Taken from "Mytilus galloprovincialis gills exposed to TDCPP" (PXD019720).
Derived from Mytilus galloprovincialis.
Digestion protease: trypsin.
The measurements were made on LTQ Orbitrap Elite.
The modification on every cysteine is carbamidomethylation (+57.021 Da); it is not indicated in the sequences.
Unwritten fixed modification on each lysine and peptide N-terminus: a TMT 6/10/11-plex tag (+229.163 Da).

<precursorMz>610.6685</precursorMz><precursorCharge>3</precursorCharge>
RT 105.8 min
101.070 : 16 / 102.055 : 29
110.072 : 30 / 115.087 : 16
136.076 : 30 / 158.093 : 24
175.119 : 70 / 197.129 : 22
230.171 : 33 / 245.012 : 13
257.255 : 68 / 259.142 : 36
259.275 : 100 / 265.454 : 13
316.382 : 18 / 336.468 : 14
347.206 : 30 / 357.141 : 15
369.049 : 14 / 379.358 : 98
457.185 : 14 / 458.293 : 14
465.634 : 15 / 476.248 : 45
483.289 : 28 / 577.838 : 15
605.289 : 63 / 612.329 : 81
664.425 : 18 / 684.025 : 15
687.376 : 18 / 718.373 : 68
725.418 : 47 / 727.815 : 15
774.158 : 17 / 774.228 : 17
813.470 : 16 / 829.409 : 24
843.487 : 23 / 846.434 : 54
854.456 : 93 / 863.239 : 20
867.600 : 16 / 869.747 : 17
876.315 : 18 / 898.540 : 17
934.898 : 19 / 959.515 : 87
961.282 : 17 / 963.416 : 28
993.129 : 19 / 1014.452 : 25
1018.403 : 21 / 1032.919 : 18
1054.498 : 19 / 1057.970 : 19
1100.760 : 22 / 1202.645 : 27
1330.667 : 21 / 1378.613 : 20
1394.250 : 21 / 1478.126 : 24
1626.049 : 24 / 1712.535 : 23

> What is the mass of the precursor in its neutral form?
Mass (neutral) 1828.984 Da, computed as (m/z − 1.00728) × 3.

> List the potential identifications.
NRELELQLEEATR
Match confidence: very high, 99%

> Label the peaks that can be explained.
y1 = 175.119 | y3 = 347.206 | y4 = 476.248 | y5 = 605.289 | y6 = 718.373 | y7 = 846.434 | y8 = 959.515 | y1-NH3 = 158.093 | y2-NH3 = 259.142 | y7-NH3 = 829.409 | b2-NH3 = 483.289 | b3-NH3 = 612.329 | b4-NH3 = 725.418 | b5-NH3 = 854.456 | immonium Q = 101.070 | immonium E = 102.055 | tag ion = 230.171

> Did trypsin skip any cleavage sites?
The peptide has 1, after R2.

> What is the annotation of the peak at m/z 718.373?
The ion at m/z 718.373 is y6, corresponding to the last 6 residues (LEEATR), charge 1+.